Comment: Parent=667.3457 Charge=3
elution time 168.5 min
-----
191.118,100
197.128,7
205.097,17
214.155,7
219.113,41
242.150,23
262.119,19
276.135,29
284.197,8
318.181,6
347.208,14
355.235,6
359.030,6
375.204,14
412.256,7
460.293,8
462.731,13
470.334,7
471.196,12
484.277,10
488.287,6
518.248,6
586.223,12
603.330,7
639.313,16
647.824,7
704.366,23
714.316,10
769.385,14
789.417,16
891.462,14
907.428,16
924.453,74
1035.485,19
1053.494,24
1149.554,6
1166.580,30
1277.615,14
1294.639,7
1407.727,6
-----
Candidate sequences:
1. AFGFGLLQIEPLKDNSNH, 0.99
PTMs: none
Calculated mass: 1999.0163 Da
Cleavages seen: 11 of 17
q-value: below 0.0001
Observed mass: 1999.015 Da
Peak annotations: 191.118 a2 | 924.453 y8 | 219.113 b2 | 1166.580 y10 | 276.135 b3 | 1053.494 y9 | 242.150 internal LQ | 704.366 y12^2+ | 262.119 internal GFG | 1035.485 y9-H2O | 205.097 internal FG | 789.417 y14^2+ | 907.428 y8-NH3 | 639.313 y11-NH3^2+ | 891.462 y16^2+ | 375.204 internal GFGL | 1277.615 y11-NH3 | 462.731 y8^2+ | 586.223 y5 | 471.196 y4 | 714.316 y6 | 484.277 internal LQIE | 284.197 internal GLL | 412.256 internal GLLQ | 1294.639 y11 | 214.155 internal LQ-CO | 647.824 y11^2+ | 318.181 internal FGL | 1149.554 y10-NH3 | 355.235 internal LLQ | 1407.727 y12 | 518.248 y9-H2O^2+

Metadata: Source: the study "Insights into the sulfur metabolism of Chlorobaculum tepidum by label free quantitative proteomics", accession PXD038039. Sample organism: Chlorobaculum tepidum TLS. Sample details: material: whole cell lysate; time: 40 hours post incubation. Cleavage enzyme: trypsin. Fragmented using HCD.